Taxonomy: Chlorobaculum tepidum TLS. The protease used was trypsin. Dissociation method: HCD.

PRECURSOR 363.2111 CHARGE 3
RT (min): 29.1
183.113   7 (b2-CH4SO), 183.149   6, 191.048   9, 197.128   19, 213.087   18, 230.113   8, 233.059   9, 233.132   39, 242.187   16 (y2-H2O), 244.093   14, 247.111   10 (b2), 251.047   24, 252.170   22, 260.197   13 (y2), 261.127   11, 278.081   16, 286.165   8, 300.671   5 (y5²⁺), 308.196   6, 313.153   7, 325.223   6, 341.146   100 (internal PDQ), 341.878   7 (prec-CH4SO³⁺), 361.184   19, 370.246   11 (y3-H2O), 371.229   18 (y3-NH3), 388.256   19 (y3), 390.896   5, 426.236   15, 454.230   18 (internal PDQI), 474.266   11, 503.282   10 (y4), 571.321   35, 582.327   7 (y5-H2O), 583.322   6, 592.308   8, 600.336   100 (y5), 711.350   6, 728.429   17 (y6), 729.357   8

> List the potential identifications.
VM(ox)LKPDQIK
Certainty: confident, 99%